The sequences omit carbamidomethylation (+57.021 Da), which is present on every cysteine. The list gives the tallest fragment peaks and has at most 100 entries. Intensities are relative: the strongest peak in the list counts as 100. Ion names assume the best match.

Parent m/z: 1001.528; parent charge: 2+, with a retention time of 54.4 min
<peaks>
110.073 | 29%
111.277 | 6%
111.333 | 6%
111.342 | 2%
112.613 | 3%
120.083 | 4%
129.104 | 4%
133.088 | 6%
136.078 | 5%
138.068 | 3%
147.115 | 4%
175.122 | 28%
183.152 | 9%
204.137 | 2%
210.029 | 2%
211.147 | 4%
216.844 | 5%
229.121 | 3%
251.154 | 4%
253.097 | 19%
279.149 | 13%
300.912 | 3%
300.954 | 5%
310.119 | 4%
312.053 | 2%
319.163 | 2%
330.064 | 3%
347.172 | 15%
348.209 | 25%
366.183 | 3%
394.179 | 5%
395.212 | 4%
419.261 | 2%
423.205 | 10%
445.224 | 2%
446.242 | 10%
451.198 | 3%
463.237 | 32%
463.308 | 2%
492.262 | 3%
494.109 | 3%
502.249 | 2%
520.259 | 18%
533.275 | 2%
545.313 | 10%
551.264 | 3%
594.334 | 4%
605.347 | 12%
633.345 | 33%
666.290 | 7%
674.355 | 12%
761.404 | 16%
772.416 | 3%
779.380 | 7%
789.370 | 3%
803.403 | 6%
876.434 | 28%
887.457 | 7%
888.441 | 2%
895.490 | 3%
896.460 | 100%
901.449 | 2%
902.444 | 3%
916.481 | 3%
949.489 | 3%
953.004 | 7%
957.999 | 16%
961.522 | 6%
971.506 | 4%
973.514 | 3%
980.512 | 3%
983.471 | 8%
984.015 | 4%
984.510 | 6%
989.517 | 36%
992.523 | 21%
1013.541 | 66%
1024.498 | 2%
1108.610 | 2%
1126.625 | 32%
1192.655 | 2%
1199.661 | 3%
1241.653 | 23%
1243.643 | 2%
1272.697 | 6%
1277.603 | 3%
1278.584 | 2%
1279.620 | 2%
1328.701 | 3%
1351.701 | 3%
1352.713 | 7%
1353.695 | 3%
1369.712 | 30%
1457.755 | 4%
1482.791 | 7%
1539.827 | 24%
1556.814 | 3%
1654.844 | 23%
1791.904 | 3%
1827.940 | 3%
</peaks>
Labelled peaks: 175.122 y1 +R, 347.172 y3 +GD, 446.242 y4 +V, 545.313 y5 +V, 674.355 y6 +E, 803.403 y7 +E, 916.481 y8 +L, 1013.541 y9 +P, 1126.625 y10 +L, 1241.653 y11 +D, 1369.712 y12 +Q, 1482.791 y13 +I, 1539.827 y14 +G, 1654.844 y15 +D, 1791.904 y16 +H, 896.460 y16++, 953.004 y17++ +I, 211.147 b2 +PI, 348.209 b3 +H, 463.237 b4 +D, 520.259 b5 +G, 633.345 b6 +I, 761.404 b7 +Q, 876.434 b8 +D, 989.517 b9 +L, 1199.661 b11 +PL, 1328.701 b12 +E, 1457.755 b13 +E, 1556.814 b14 +V, 1827.940 b17 +VGD, 1108.610 y10-H2O, 1351.701 y12-H2O, 887.457 y16-H2O++, 445.224 b4-H2O, 502.249 b5-H2O, 971.506 b9-H2O, 183.152 a2, 492.262 a5, 605.347 a6, 961.522 a9, 992.523 p-H2O++, 229.121 int(DL), 251.154 int(IH), 253.097 int(HD), 310.119 int(HDG), 366.183 int(IHD), 423.205 int(IHDG), 110.073 Imm-H
First choice: PIHDGIQDLPLEEVVGDR, probability 99%
Chemical formula: C87H140N24O30
Calculated mass: 2001.0167 Da
Backbone bonds with an ion: 16 of 17
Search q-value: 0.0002
Taxon: Brochothrix thermosphacta
Observed mass: 2001.041 Da

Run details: Protein digestion was performed with trypsin. For these measurements the instrument was Q Exactive HF-X and fragmentation was done by HCD.